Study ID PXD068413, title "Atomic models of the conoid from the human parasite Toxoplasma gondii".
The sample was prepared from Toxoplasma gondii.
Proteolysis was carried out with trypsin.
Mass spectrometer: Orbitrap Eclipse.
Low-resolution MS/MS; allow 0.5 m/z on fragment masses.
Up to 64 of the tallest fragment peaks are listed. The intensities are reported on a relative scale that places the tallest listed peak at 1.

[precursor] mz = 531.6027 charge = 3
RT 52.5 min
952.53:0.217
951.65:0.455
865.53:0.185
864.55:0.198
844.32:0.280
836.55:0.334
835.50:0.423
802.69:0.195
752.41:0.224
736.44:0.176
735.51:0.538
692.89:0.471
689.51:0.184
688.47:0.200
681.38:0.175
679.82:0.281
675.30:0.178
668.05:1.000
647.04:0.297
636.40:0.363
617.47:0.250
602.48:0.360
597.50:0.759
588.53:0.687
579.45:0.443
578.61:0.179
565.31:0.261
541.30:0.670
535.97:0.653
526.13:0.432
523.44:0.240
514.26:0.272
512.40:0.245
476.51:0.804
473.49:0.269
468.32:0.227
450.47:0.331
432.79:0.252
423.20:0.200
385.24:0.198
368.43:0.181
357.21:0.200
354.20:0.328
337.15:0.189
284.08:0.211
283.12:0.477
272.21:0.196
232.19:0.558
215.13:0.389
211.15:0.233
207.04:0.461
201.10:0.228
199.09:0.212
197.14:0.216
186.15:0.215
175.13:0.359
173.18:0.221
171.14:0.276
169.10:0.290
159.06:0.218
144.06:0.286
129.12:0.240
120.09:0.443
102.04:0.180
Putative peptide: EGNVEISEGLDKFR
Estimated probability: 0.99
Molecular formula: C68H109N19O25 | Theoretical neutral mass: 1591.7842 Da | Explained intensity: 28% | Bond coverage: 9 of 13 | Protein: Uncharacterized protein (TGME49_223780, S8GEN9) | Species: Toxoplasma gondii
Assigned peaks: 120.09 -> immonium F | 169.10 -> b2-H2O | 175.13 -> y1 | 368.43 -> y6²⁺ | 432.79 -> y7²⁺ | 450.47 -> y3 | 476.51 -> y8²⁺ | 565.31 -> y4 | 597.50 -> y10²⁺ | 636.40 -> b12²⁺ | 647.04 -> y11²⁺ | 735.51 -> y6 | 736.44 -> y6 isotope | 864.55 -> y7 | 951.65 -> y8 | 952.53 -> y8 isotope